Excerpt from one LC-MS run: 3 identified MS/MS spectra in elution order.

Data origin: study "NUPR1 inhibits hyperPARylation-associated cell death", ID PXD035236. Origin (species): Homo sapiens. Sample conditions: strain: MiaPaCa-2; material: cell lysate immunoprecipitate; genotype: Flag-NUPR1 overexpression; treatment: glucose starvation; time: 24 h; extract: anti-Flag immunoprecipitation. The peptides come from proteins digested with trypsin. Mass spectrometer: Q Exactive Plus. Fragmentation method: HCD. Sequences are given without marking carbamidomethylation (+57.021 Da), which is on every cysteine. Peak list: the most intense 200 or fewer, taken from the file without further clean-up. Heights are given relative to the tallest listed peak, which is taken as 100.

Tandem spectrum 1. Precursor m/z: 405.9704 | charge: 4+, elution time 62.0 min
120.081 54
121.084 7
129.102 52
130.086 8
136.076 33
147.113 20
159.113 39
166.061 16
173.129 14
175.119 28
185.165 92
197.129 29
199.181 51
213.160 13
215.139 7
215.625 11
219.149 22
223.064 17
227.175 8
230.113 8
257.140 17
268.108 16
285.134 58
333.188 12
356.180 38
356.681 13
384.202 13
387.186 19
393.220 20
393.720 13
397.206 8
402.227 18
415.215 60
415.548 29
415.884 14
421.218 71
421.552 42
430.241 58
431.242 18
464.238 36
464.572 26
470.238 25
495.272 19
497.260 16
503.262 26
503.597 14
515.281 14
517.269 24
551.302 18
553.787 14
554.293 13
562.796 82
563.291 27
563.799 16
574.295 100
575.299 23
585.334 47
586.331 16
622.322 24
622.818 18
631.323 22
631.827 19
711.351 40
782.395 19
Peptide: LVFHTQLAHGSPTGR (near certain)
Annotation:
120.08,imm F
121.08,imm F isotope
175.12,y1
185.17,a2
213.16,b2
215.63,y4^2+
230.11,internal TQ
257.14,internal FH-28
285.13,internal FH
333.19,y3
356.18,y7^2+
356.68,y7^2+ isotope
384.20,internal VFH
421.22,y12^3+
421.55,y12^3+ isotope
430.24,y4
431.24,y4 isotope
470.24,y13^3+
503.26,y14^3+
503.60,y14^3+ isotope
515.28,b9-18^2+
517.27,y5
553.79,y11-18^2+
554.29,y11-18^2+ isotope
562.80,y11^2+
574.30,y6
575.30,y6 isotope
622.32,y12-18^2+
622.82,y12-18^2+ isotope
631.32,y12^2+
631.83,y12^2+ isotope
711.35,y7
782.40,y8

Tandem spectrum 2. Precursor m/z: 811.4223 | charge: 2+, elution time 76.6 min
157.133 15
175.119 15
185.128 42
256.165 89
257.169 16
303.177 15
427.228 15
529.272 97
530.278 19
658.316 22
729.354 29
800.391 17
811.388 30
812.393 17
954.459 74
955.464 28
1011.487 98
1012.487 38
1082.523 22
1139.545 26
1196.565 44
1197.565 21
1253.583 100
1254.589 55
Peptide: LAALGGGAGPGAAEPEQR (very likely)
Annotation:
157.13,a2
175.12,y1
185.13,b2
256.17,b3
257.17,b3 isotope
303.18,y2
529.27,y4
530.28,y4 isotope
658.32,y5
729.35,y6
800.39,y7
954.46,y9
955.46,y9 isotope
1011.49,y10
1012.49,y10 isotope
1082.52,y11
1139.55,y12
1196.57,y13
1197.57,y13 isotope
1253.58,y14
1254.59,y14 isotope

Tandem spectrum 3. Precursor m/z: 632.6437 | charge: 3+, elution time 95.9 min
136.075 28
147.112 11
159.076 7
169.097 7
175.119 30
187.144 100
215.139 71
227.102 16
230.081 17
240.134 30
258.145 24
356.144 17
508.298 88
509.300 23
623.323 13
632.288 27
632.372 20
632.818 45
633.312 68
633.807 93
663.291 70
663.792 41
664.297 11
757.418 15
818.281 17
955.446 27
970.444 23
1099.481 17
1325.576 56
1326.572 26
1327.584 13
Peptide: TLVSAVPEESEMDPHVR (very likely)
Annotation:
159.08,internal SA
175.12,y1
187.14,a2
215.14,b2
227.10,internal PE
240.13,internal VSA-18
258.15,internal VSA
356.14,internal PEE
508.30,y4
509.30,y4 isotope
623.32,y5
663.29,y11^2+
663.79,y11^2+ isotope
664.30,y11^2+ 2nd isotope
970.44,y8
1099.48,y9
1325.58,y11
1326.57,y11 isotope
1327.58,y11 2nd isotope